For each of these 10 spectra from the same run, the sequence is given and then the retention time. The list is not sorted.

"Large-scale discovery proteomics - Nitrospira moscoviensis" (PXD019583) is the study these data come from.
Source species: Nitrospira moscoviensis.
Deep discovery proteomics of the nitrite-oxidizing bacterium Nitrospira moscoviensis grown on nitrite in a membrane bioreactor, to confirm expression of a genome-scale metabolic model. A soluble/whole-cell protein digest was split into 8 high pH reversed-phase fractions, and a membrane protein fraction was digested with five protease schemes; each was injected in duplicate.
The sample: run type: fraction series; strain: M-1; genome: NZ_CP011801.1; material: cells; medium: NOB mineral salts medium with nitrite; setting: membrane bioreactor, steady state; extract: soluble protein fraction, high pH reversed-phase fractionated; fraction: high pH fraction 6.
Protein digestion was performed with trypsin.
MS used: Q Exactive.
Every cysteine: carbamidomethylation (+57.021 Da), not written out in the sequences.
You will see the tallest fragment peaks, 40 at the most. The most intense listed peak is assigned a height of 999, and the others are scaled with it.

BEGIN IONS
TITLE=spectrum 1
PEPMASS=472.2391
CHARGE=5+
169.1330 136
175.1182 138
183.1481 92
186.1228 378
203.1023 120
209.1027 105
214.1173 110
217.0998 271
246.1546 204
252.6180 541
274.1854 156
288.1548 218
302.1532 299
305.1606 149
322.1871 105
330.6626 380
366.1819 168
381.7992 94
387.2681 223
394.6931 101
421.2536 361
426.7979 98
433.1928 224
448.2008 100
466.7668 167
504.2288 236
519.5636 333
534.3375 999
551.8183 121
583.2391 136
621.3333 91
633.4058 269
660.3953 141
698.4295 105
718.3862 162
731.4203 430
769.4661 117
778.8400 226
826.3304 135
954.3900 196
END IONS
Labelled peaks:
534.34 → y4+
252.62 → b5++
330.66 → b7++
421.25 → y3+
519.56 → b17+++
302.15 → b6++
217.10 → b4++
633.41 → y5+
504.23 → b5+
778.84 → b17++
433.19 → b4+
366.18 → b8++
305.16 → y2-NH3+
551.82 → y10++
209.10 → b2+
322.19 → y2+
394.69 → b9++
448.20 → b15+++
Candidate peptides: {"HASHAVGAGSADGHSVDAPVLVRF": 0.99}
Retention time: 47.4 min

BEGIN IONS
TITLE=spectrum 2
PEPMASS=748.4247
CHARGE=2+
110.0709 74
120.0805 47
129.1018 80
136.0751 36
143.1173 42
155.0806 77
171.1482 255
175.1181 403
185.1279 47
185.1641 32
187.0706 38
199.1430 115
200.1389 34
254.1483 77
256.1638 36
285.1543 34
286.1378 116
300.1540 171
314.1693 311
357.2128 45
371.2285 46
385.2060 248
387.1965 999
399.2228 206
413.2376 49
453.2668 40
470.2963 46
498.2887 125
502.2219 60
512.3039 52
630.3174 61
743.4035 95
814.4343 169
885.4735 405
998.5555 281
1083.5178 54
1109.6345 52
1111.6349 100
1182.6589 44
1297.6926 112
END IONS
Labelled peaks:
387.20 → y3+
885.47 → y8+
175.12 → y1+
314.17 → b3+
998.56 → y9+
171.15 → a2+
385.21 → b4+
399.22 → VDAL internal
300.15 → DAL internal
814.43 → y7+
498.29 → b5+
286.14 → VDA internal
199.14 → b2+
1297.69 → y12+
1111.63 → y10+
743.40 → y6+
630.32 → y5+
502.22 → y4+
413.24 → DALI internal
185.13 → AL internal
470.30 → a5+
357.21 → a4+
187.07 → DA internal
256.16 → IAA internal
Candidate peptides: {"VVDALIAALKDPDR": 0.99}
Retention time: 66.2 min

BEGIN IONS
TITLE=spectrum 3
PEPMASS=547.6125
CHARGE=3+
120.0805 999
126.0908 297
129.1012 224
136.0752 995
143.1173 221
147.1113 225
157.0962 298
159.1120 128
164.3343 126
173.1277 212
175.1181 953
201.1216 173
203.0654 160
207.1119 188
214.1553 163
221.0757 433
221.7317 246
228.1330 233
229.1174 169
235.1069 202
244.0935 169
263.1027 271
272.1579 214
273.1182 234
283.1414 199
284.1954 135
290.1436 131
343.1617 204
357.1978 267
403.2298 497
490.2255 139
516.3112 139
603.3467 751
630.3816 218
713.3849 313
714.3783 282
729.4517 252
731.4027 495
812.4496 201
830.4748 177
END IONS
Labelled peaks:
120.08 → immonium F
136.08 → immonium Y
175.12 → y1+
603.35 → y5+
403.23 → y3+
731.40 → y6+
713.38 → y6-H2O+
157.10 → b2+
714.38 → y6-NH3+
263.10 → DF internal
357.20 → y6-H2O++
273.12 → y2-NH3+
228.13 → b3+
129.10 → a2+
173.13 → SI-CO internal
343.16 → b4+
235.11 → YA internal
812.45 → y7-H2O+
207.11 → YA-CO internal
830.47 → y7+
201.12 → SI internal
229.12 → ID internal
244.09 → GAD internal
490.23 → b5+
516.31 → y4+
290.14 → y2+
Candidate peptides: {"VGADFYASVQSIIDR": 0.99}
Retention time: 93.1 min

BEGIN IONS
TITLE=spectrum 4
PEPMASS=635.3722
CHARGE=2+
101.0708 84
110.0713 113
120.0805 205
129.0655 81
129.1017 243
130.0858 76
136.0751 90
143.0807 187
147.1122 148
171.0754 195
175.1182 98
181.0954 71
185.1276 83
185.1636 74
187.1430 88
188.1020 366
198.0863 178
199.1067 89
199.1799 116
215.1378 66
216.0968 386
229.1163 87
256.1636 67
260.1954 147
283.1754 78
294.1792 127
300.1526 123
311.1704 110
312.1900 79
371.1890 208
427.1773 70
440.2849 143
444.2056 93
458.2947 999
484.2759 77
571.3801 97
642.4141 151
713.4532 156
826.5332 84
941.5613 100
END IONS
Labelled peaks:
458.29 → y4+
216.10 → b2+
188.10 → a2+
129.10 → y1-H2O+
371.19 → DLAA internal
143.08 → AA internal
198.09 → b2-H2O+
713.45 → y7+
642.41 → y6+
147.11 → y1+
260.20 → y2+
440.28 → y4-H2O+
294.18 → IPT-H2O internal
300.15 → DLA internal
311.17 → b3-H2O+
941.56 → y9+
571.38 → y5+
444.21 → b4+
199.11 → PT internal
187.14 → TL-CO internal
229.12 → LD internal
826.53 → y8+
185.13 → LA internal
312.19 → IPT internal
130.09 → y1-NH3+
181.10 → PT-H2O internal
427.18 → b4-NH3+
256.16 → LAA internal
215.14 → TL internal
Candidate peptides: {"NTLDLAAIPTLK": 0.99}
Retention time: 72.9 min

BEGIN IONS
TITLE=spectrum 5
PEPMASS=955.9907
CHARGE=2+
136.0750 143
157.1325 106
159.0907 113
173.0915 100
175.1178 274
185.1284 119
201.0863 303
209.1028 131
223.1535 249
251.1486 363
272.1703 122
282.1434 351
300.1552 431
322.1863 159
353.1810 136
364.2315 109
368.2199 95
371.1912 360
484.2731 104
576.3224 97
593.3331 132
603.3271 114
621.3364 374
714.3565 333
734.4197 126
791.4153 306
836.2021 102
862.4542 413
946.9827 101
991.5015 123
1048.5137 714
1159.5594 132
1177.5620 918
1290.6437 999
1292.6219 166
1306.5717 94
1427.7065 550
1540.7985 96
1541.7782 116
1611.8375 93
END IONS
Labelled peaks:
1290.64 → y12+
1177.56 → y11+
1048.51 → y10+
1427.71 → y13+
300.16 → b3+
862.45 → y8+
621.34 → b6+
251.15 → LH internal
371.19 → b4+
282.14 → b3-H2O+
714.36 → y13++
791.42 → y7+
201.09 → b2+
175.12 → y1+
223.15 → LH-CO internal
322.19 → ALH internal
353.18 → b4-H2O+
1159.56 → y11-H2O+
734.42 → b7+
991.50 → y9+
185.13 → AL internal
603.33 → b6-H2O+
364.23 → LHL internal
157.13 → AL-CO internal
484.27 → b5+
946.98 → precursor-H2O++
173.09 → a2+
1540.80 → y14+
1611.84 → y15+
Candidate peptides: {"EAVALHLEGEAPAMFGLR": 0.99}
Retention time: 80.4 min

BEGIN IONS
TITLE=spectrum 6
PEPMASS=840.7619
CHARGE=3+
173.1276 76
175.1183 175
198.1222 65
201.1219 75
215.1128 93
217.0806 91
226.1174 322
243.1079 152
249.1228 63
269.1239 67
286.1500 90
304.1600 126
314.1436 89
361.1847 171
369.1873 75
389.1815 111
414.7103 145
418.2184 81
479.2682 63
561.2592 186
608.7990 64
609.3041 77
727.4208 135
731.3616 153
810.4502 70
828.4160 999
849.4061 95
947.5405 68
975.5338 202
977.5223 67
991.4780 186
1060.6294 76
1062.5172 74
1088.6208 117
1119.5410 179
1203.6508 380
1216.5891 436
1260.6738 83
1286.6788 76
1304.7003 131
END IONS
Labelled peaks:
828.42 → y8+
1216.59 → y12+
1203.65 → b10+
226.12 → PGA internal
975.53 → b8+
991.48 → y9+
561.26 → y5+
1119.54 → y11+
175.12 → y1+
731.36 → y7+
414.71 → y8++
727.42 → b6+
1304.70 → b11+
304.16 → y2+
1088.62 → b9+
389.18 → PGAY internal
217.08 → DT internal
286.15 → y2-H2O+
418.22 → b3+
609.30 → y12++ isotope
173.13 → VT-CO internal
1060.63 → a9+
1286.68 → b11-H2O+
201.12 → VT internal
1062.52 → y10+
810.45 → b7-H2O+
947.54 → a8+
608.80 → y12++
479.27 → b8-H2O++
249.12 → TF internal
Candidate peptides: {"FNRPIVTFIDTPGAYPGIGAEER": 0.99}
Retention time: 79.8 min

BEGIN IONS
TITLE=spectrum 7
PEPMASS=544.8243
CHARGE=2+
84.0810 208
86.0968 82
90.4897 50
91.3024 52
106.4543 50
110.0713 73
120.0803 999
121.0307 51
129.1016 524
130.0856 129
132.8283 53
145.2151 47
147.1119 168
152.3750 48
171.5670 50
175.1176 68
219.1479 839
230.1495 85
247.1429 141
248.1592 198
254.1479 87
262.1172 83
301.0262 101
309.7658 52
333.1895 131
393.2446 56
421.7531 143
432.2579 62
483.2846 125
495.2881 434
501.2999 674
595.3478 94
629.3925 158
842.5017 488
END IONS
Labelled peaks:
120.08 → immonium F
219.15 → a2+
501.30 → y5+
129.10 → y1-H2O+
842.50 → y9+
495.29 → y10++
84.08 → immonium K-NH3
248.16 → y2+
147.11 → y1+
629.39 → y6+
421.75 → y9++
247.14 → b2+
130.09 → y1-NH3+
483.28 → y5-H2O+
254.15 → PGV internal
230.15 → y2-H2O+
262.12 → FGG internal
393.24 → y8++
Candidate peptides: {"VFGGVKPGVTK": 0.99}
Retention time: 21.7 min

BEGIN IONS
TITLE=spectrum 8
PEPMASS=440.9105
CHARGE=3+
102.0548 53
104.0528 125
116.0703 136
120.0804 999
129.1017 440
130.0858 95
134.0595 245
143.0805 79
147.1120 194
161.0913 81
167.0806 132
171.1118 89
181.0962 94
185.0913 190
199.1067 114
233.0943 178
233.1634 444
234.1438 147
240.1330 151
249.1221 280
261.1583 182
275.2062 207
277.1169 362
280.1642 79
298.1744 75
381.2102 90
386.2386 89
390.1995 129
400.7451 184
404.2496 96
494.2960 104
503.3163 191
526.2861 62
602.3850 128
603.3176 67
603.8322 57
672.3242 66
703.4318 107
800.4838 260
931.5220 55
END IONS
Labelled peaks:
120.08 → immonium F
233.16 → a2+
129.10 → y1-H2O+
277.12 → FE internal
249.12 → FE-CO internal
800.48 → y7+
275.21 → y2+
147.11 → y1+
503.32 → y4+
400.75 → y7++
261.16 → b2+
390.20 → b3+
602.39 → y5+
104.05 → immonium M
199.11 → PT internal
703.43 → y6+
404.25 → y3+
130.09 → y1-NH3+
181.10 → PT-H2O internal
386.24 → y3-H2O+
171.11 → PT-CO internal
280.16 → PTV-H2O internal
298.17 → PTV internal
526.29 → PTVVE internal
931.52 → y8+
102.05 → immonium E
Candidate peptides: {"LFEMPTVVEKK": 0.99}
Retention time: 50.5 min

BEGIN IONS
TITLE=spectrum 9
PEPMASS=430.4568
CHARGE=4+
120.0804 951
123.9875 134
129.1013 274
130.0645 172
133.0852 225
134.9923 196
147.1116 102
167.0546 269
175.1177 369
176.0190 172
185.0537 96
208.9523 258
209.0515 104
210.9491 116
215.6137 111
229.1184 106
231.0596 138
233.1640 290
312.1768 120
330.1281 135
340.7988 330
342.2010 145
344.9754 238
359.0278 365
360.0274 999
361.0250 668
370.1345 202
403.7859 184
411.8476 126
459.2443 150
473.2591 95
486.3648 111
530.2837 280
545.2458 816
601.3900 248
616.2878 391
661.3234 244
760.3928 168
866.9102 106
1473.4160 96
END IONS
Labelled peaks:
120.08 → immonium F
545.25 → b4+
616.29 → b5+
175.12 → y1+
530.28 → y4+
661.32 → y5+
760.39 → y6+
459.24 → y3+
330.13 → DDV internal
312.18 → y2+
215.61 → b3++
Candidate peptides: {"RLCDAIDDVMAFHR": 0.99}
Retention time: 69.6 min

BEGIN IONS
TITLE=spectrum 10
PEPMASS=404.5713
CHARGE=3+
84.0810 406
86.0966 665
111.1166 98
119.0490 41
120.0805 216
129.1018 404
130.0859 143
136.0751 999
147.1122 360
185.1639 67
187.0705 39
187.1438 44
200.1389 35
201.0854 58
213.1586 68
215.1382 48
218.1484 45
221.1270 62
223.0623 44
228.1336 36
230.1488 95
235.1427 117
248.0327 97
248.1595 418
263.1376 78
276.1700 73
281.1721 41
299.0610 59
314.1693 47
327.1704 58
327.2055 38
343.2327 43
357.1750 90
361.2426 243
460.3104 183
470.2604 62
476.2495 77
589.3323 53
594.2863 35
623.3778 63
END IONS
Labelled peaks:
136.08 → immonium Y
86.10 → immonium L/I
248.16 → y2+
84.08 → immonium K-NH3
129.10 → y1-H2O+
147.11 → y1+
361.24 → y3+
120.08 → immonium F
460.31 → y4+
130.09 → y1-NH3+
235.14 → YV-CO internal
230.15 → y2-H2O+
263.14 → YV internal
476.25 → b4+
276.17 → b2+
213.16 → VL internal
185.16 → VL-CO internal
623.38 → y5+
201.09 → AE internal
589.33 → b5+
215.14 → LT internal
314.17 → AEI internal
187.14 → LT-CO internal
343.23 → y3-H2O+
200.14 → KA internal
Candidate peptides: {"FKAEIYVLTK": 0.99}
Retention time: 49.8 min